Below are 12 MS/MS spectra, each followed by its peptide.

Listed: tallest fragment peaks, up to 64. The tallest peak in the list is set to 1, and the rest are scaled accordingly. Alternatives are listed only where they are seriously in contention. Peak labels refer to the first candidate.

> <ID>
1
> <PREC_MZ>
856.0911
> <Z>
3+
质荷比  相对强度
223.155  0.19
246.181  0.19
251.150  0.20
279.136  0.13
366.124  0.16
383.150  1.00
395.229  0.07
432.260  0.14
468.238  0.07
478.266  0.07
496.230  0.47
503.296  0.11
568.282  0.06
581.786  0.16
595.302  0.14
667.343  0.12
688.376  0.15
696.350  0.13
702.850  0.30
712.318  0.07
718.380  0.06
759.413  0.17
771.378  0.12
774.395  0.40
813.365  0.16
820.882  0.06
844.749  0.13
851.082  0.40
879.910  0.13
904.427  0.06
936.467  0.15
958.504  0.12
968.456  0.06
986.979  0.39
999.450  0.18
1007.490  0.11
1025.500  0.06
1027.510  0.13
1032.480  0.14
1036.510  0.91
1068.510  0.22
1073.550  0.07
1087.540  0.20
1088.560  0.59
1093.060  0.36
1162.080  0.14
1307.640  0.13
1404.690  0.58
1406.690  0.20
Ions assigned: {"b3": 383.150, "y13": 1404.690, "b4": 496.230, "y21³⁺": 774.395, "y13²⁺": 702.850, "internal-HI": 251.150, "internal-HI-CO": 223.155, "y2": 246.181, "y7": 759.413, "b3-NH3": 366.124, "b10²⁺": 581.786, "y6": 688.376, "y3": 432.260, "b5": 595.302, "b19²⁺": 1032.480, "b6": 696.350, "y19-NH3²⁺": 1027.510, "y12": 1307.640, "y14²⁺": 771.378, "y9": 958.504, "y4": 503.296, "b9-H2O": 1007.490, "a4": 468.238, "y10": 1073.550, "b16²⁺": 904.427, "b18²⁺": 968.456, "b9": 1025.500}
Shortlist: {"MNHIVTLSEHPSFDQAAGQAWVK": 0.99}
Calculated monoisotopic mass: 2565.2434 Da; Explained intensity: 54%

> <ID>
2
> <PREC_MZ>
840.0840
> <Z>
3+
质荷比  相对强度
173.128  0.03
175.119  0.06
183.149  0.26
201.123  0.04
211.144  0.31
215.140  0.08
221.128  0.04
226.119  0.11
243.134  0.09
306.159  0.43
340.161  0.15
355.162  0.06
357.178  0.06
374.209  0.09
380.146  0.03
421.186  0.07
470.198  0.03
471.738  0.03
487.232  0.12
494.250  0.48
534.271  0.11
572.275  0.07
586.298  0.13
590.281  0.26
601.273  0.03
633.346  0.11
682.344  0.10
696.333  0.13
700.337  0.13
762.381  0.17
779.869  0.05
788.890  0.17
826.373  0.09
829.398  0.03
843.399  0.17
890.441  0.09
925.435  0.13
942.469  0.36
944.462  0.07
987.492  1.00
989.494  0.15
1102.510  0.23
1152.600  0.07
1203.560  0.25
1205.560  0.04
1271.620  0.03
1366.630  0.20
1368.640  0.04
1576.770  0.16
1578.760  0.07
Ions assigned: {"y8": 987.492, "y8²⁺": 494.250, "y2": 306.159, "b8": 942.469, "internal-PL": 211.144, "internal-PL-CO": 183.149, "internal-PLYTD": 590.281, "y10": 1203.560, "y9": 1102.510, "y11": 1366.630, "y6": 762.381, "y13²⁺": 788.890, "b7": 843.399, "y13": 1576.770, "internal-PNQ": 340.161, "internal-PNQFV": 586.298, "b6": 696.333, "b8-NH3": 925.435, "internal-PNQF": 487.232, "internal-PQ": 226.119, "y4": 534.271, "internal-PQEVLD": 682.344, "b2": 243.134, "internal-PLY": 374.209, "b7-NH3": 826.373, "y7": 890.441, "a2": 215.140, "y3": 421.186, "b10": 1152.600, "y1": 175.119, "internal-PQE": 355.162, "b3": 357.178, "internal-YTD": 380.146}
Shortlist: {"IENPNQFVPLYTDPQEVLDMR": 0.99}
Calculated monoisotopic mass: 2517.2210 Da; Explained intensity: 86%

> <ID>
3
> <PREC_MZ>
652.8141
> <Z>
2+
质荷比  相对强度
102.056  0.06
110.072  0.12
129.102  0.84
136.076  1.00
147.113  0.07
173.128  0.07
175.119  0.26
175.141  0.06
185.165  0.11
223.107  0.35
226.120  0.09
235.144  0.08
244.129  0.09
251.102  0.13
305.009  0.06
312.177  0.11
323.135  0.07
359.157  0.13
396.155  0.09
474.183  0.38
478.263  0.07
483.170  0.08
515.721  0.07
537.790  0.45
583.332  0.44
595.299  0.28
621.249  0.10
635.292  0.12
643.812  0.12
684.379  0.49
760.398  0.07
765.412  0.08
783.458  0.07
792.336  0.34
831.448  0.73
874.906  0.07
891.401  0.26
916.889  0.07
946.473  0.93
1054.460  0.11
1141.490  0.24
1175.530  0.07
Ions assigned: {"y8": 946.473, "y7": 831.448, "y6": 684.379, "y9²⁺": 537.790, "y5": 583.332, "b4": 474.183, "y10²⁺": 595.299, "y1": 175.119, "b3": 359.157, "imm H": 110.072, "precursor-H2O²⁺": 643.812, "y2": 312.177, "b5": 621.249, "internal-DK": 244.129}
Shortlist: {"DDKDFTGTIHR": 0.99}
Calculated monoisotopic mass: 1303.6157 Da; Explained intensity: 49%

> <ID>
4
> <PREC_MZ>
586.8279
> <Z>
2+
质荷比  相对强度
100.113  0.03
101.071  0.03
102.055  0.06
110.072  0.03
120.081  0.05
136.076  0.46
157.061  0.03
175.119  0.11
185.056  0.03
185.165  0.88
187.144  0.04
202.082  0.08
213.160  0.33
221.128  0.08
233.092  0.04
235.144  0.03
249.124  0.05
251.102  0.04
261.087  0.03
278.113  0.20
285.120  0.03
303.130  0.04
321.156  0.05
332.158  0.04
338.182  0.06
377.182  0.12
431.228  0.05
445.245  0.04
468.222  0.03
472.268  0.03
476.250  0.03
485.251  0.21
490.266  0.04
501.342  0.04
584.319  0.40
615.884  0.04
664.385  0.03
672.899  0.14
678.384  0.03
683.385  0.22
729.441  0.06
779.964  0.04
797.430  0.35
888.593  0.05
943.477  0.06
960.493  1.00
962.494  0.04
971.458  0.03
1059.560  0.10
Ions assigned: {"y7": 960.493, "a2": 185.165, "imm Y": 136.076, "y4": 584.319, "y6": 797.430, "b2": 213.160, "y5": 683.385, "y3": 485.251, "internal-YN": 278.113, "internal-VYN": 377.182, "y1": 175.119, "y8": 1059.560, "y2": 338.182, "imm F": 120.081, "y2-NH3": 321.156, "b4": 490.266, "y3-NH3": 468.222, "internal-VYNV": 476.250}
Shortlist: {"LVYNVVFYR": 0.99}
Calculated monoisotopic mass: 1171.6390 Da; Explained intensity: 77%

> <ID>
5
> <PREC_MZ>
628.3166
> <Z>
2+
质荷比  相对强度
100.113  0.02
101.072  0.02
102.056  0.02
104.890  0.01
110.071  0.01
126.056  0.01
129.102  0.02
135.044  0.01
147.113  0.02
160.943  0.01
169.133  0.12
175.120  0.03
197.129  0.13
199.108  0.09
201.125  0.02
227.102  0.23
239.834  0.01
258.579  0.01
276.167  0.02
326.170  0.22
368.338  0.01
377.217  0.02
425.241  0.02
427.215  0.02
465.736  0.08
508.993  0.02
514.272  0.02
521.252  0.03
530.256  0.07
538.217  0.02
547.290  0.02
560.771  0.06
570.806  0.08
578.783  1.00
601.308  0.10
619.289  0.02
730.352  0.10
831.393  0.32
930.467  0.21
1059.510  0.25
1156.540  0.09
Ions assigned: {"y10²⁺": 578.783, "y7": 831.393, "y9": 1059.510, "internal-PE": 227.102, "b3": 326.170, "y8": 930.467, "b2": 197.129, "a2": 169.133, "y5": 601.308, "y6": 730.352, "internal-PE-CO": 199.108, "y10": 1156.540, "y8²⁺": 465.736, "y9²⁺": 530.256, "y1": 175.120, "y9-H2O²⁺": 521.252, "imm E": 102.056, "internal-VT": 201.125, "y2": 276.167, "y3": 377.217, "b4": 425.241, "y4": 514.272, "imm H": 110.071}
Shortlist: {"VPEVTESHTTR": 0.99}
Calculated monoisotopic mass: 1254.6204 Da; Explained intensity: 89%

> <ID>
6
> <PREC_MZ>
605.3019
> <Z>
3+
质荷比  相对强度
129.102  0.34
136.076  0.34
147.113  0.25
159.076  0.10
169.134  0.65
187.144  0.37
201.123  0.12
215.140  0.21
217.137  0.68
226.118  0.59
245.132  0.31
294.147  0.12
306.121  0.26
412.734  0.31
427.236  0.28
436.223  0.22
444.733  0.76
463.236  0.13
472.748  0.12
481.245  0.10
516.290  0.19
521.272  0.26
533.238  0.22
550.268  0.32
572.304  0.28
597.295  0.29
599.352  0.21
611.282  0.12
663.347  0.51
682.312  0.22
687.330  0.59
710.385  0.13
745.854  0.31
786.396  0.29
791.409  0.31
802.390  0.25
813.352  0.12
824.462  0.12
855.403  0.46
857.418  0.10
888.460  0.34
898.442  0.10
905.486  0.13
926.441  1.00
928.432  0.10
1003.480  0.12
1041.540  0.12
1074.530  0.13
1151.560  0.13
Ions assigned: {"b9": 926.441, "y7²⁺": 444.733, "a2": 217.137, "internal-PQ": 226.118, "y5": 663.347, "b8": 855.403, "y1-H2O": 129.102, "y7": 888.460, "y4": 550.268, "b2": 245.132, "y7-CH4SO²⁺": 412.734, "y6": 791.409, "b4-H2O": 427.236, "y1": 147.113, "y7-NH3²⁺": 436.223, "y4-NH3": 533.238, "y5-CH4SO": 599.352, "y9": 1074.530, "b11": 1151.560, "internal-IS": 201.123, "y2": 294.147, "y7-CH4SO": 824.462, "internal-SA": 159.076, "a9": 898.442}
Shortlist: {"LMISHSADAPQIQQM[Oxidation]K": 0.99}
Calculated monoisotopic mass: 1812.8862 Da; Explained intensity: 58%

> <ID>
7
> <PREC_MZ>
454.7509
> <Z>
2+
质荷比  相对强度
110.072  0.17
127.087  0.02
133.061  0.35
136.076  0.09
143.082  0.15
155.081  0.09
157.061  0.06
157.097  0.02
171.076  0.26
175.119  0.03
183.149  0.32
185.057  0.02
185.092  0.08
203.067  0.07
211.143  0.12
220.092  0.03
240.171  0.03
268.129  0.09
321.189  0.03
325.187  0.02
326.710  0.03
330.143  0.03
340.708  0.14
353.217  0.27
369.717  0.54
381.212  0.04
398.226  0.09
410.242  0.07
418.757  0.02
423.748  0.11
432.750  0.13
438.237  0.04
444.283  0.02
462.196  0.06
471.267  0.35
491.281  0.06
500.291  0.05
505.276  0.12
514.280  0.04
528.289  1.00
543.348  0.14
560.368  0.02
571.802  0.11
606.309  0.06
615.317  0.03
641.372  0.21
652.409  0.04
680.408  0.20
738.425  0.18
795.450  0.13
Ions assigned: {"y6": 528.289, "y5": 471.267, "a4": 353.217, "y7": 641.372, "b3": 268.129, "a5": 410.242, "b4": 381.212, "b5": 438.237, "y1": 175.119, "y7²⁺": 321.189}
Shortlist: {"[Acetyl]-PGALGGAPAR": 0.90}
Calculated monoisotopic mass: 907.4876 Da; Explained intensity: 33%

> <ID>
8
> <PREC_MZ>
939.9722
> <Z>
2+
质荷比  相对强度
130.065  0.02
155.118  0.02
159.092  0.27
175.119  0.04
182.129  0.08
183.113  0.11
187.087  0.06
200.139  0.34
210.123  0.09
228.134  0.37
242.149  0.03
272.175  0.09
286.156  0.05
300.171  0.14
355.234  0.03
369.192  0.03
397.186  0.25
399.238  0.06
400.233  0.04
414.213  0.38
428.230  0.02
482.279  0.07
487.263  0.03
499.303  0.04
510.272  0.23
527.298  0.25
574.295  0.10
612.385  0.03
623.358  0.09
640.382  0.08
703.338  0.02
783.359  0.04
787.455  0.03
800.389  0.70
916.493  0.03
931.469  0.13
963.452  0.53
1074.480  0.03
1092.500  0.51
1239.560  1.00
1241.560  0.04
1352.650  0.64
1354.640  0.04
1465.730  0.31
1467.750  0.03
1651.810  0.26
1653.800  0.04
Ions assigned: {"y11": 1239.560, "y8": 800.389, "y12": 1352.650, "y9": 963.452, "y10": 1092.500, "b3": 414.213, "b2": 228.134, "a2": 200.139, "y13": 1465.730, "imm W": 159.092, "y14": 1651.810, "b3-NH3": 397.186, "b4": 527.298, "b4-NH3": 510.272, "internal-WL": 300.171, "y6": 574.295, "b2-H2O": 210.123, "internal-WL-CO": 272.175, "b5-NH3": 623.358, "b5": 640.382, "internal-VWL": 399.238, "internal-VW": 286.156, "y1": 175.119, "y4": 400.233, "a4": 499.303, "y8-NH3": 783.359, "y5": 487.263, "a5": 612.385, "b6": 787.455, "b7": 916.493, "y10-H2O": 1074.480, "y7": 703.338}
Shortlist: {"QVWLLFEYPESSGPAR": 0.99}
Calculated monoisotopic mass: 1877.9312 Da; Explained intensity: 90%

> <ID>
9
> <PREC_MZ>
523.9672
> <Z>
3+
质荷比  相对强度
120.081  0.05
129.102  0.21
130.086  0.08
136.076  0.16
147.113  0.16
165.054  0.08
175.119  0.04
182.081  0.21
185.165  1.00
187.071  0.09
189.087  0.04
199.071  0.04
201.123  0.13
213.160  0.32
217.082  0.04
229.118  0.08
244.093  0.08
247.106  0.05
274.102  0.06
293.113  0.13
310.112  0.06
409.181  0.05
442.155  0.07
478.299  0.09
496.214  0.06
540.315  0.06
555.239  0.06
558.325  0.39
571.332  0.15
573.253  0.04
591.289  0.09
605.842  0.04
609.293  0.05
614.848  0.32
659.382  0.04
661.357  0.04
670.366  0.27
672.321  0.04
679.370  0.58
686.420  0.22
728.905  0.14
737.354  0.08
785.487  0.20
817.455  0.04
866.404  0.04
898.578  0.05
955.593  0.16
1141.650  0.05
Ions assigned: {"a2": 185.165, "y14²⁺": 679.370, "y6": 558.325, "b2": 213.160, "y13²⁺": 614.848, "y14-H2O²⁺": 670.366, "y7": 686.420, "y1-H2O": 129.102, "y8": 785.487, "y1": 147.113, "y10": 955.593, "y12²⁺": 571.332, "y15²⁺": 728.905, "internal-SL": 201.123, "internal-GE": 187.071, "y10²⁺": 478.299, "y1-NH3": 130.086, "internal-VE": 229.118, "internal-GEG": 244.093, "internal-ESG": 274.102, "y6-H2O": 540.315, "y9": 898.578, "y12": 1141.650, "internal-ES-CO": 189.087, "internal-ES-H2O": 199.071, "internal-ES": 217.082, "y13-H2O²⁺": 605.842, "b7": 672.321}
Shortlist: {"LVESGEGLVKPGGSLK": 0.99}
Calculated monoisotopic mass: 1568.8774 Da; Explained intensity: 78%

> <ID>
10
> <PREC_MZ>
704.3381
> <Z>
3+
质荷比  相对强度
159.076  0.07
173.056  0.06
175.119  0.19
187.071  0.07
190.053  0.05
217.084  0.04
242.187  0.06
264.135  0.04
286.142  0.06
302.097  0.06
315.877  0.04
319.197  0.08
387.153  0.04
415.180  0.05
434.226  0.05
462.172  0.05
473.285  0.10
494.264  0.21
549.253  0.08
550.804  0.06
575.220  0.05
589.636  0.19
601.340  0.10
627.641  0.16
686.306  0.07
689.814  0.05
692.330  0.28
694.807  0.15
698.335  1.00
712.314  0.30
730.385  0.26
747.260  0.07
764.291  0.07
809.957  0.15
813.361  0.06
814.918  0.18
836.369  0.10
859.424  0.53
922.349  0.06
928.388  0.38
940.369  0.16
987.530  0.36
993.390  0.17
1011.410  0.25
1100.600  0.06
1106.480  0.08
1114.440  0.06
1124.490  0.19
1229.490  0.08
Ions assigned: {"precursor-H2O³⁺": 698.335, "y7": 859.424, "y8": 987.530, "y6": 730.385, "b9": 1011.410, "y8²⁺": 494.264, "y1": 175.119, "b10": 1124.490, "y14²⁺": 814.918, "b9-H2O": 993.390, "y16³⁺": 627.641, "b8": 940.369, "y4": 473.285, "y5": 601.340, "b10-H2O": 1106.480, "internal-LK": 242.187, "y9²⁺": 550.804, "b8-H2O": 922.349, "y9": 1100.600, "b8-NH3²⁺": 462.172, "internal-TD": 217.084, "internal-EEQ": 387.153}
Shortlist: {"ETDHEEQAALKEEQGIQR": 0.99}
Calculated monoisotopic mass: 2109.9927 Da; Explained intensity: 61%

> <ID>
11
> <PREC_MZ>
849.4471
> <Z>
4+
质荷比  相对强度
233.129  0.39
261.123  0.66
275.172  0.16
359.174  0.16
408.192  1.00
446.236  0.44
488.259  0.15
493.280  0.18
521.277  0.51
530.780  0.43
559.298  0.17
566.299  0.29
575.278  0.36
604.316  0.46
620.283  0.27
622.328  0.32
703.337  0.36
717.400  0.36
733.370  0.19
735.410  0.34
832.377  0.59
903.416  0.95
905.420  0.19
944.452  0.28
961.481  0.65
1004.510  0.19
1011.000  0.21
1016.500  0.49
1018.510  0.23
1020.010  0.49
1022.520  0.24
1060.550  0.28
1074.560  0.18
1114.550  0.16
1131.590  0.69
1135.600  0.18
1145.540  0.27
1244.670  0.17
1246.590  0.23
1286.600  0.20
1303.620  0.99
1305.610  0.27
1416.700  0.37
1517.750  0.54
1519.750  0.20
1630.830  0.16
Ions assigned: {"internal-PYF": 408.192, "y12": 1303.620, "y8": 903.416, "b10": 1131.590, "internal-PY": 261.123, "b8": 961.481, "y7": 832.377, "y14": 1517.750, "internal-IPYF": 521.277, "y9": 1016.500, "y4": 446.236, "internal-PY-CO": 233.129, "y13": 1416.700, "y5": 575.278, "y6": 703.337, "internal-PYFITL": 735.410, "internal-PYFIT": 622.328, "b8-NH3": 944.452, "b9": 1060.550, "b5": 620.283, "y10": 1145.540, "y11": 1246.590, "y18-NH3²⁺": 1011.000, "b6": 733.370, "b11": 1244.670, "y2": 275.172, "b3": 359.174, "b10-NH3": 1114.550, "y15": 1630.830}
Shortlist: {"NIMNFIDIVAIIPYFITLGTEIAEQEGNQK": 0.99}
Calculated monoisotopic mass: 3393.7530 Da; Explained intensity: 73%

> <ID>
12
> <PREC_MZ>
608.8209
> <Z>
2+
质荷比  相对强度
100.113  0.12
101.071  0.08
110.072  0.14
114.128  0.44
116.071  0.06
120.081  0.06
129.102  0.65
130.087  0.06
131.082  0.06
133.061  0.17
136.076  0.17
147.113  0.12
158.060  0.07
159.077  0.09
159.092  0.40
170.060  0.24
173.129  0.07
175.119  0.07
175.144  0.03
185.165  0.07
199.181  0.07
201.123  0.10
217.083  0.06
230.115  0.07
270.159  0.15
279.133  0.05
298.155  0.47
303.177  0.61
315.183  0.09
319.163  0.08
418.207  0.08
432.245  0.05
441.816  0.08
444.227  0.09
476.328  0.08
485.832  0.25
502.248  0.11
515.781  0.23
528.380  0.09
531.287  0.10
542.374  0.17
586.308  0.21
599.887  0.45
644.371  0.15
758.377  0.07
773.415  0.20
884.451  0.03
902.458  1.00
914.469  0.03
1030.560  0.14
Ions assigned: {"y7": 902.458, "y2": 303.177, "b2-NH3": 298.155, "imm W": 159.092, "y8²⁺": 515.781, "y6": 773.415, "y5": 644.371, "y8": 1030.560, "y4": 531.287, "b2": 315.183, "b3": 444.227, "imm Q": 101.071, "y3": 418.207, "y1": 175.119, "y7-H2O": 884.451, "b7": 914.469}
Shortlist: {"WKEELLDQR": 0.99}
Calculated monoisotopic mass: 1215.6248 Da; Explained intensity: 44%

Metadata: Taxon: Mus musculus. Protease used: trypsin. Instrument = Q Exactive.